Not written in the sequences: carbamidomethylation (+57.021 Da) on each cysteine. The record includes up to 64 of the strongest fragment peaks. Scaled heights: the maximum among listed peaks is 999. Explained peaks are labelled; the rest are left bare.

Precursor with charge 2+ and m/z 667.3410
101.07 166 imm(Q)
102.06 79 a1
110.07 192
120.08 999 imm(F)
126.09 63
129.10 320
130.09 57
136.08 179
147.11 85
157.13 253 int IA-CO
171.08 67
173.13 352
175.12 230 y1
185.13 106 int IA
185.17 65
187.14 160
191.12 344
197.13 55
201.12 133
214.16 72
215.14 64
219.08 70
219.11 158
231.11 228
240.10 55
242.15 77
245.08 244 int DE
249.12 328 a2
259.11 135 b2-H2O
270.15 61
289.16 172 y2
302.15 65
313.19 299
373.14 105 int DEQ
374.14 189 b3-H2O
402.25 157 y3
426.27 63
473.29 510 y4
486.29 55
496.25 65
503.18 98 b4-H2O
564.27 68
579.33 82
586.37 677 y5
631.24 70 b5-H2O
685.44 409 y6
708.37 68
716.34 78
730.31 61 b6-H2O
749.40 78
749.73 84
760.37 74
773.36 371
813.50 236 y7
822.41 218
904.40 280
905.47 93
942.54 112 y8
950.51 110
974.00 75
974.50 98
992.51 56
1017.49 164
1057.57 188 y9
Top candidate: EFDEQVIAINR
Assignment confidence: secure, 99%
Chemical formula: C58H92N16O20
Calculated mass: 1332.6674 Da
Intensity explained: 51%
Backbone bonds with an ion: 9 of 10

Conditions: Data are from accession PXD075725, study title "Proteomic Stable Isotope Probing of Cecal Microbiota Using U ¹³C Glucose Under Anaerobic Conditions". Experimental condition: organism: mouse cecal microbiota; treatment: 100% U-13C glucose labelling; medium: deoxygenated M9 medium with 0.3 g/L sodium thioglycolate; setting: anaerobic incubation. Digestion protease: trypsin. Spectra from Orbitrap Fusion Lumos, fragmentation method HCD.